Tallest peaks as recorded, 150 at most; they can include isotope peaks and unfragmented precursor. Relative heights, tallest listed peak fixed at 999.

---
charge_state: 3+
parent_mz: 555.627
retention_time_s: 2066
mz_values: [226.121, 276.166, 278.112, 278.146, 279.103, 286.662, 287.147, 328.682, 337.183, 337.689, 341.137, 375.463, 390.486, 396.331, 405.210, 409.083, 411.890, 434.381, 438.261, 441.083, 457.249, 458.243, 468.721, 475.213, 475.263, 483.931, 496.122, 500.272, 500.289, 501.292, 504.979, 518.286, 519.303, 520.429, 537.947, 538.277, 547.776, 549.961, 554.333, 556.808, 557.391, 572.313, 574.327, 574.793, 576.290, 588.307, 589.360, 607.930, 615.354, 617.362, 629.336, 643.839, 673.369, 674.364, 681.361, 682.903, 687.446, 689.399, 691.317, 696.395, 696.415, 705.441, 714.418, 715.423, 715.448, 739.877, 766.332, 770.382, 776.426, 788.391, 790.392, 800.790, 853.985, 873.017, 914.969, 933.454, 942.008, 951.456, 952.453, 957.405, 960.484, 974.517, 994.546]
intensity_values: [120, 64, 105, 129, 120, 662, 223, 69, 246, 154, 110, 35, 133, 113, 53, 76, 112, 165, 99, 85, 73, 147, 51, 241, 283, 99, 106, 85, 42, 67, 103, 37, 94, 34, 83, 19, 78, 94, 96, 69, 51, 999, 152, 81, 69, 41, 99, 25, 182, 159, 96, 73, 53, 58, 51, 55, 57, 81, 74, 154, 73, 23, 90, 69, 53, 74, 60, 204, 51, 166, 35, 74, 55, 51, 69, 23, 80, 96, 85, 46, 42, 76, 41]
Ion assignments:
y2+: 276.166
y4+: 475.263
y5+: 572.313
y5++: 286.662
y6+: 673.369
y6++: 337.183
y7+: 788.391
y8+: 951.456
b3+: 405.210
b5+: 615.354
b6+: 714.418
y4-H2O+: 457.249
y4-NH3+: 458.243
y5-NH3++: 278.146
y7-H2O+: 770.382
y8-H2O+: 933.454
b4-H2O+: 500.289
b6-H2O+: 696.415
internal PQ: 226.121
y6++ isotope: 337.689
b6+ isotope: 715.423
y8+ isotope: 952.453
Best candidate: EFKLPVYDTPQATR
Confidence: 99%
Other contenders: n/a
Modifications: none; Elemental formula: C76H117N19O23; Monoisotopic mass: 1663.8570 Da; Intensity explained: 44%; Bond coverage: 8 of 13; Residues the ladder does not order: E1-K3, L4-P5, Q11-A12, T13-R14

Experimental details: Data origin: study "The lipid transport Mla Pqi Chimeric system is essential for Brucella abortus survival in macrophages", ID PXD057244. The sample comes from Brucella abortus. Recorded for this sample: material: cell lysate; extract: Strep-tag affinity pull-down of MpcA (MagStrep XT beads). Peptides were generated by digestion with trypsin. Instrument of acquisition: timsTOF Pro.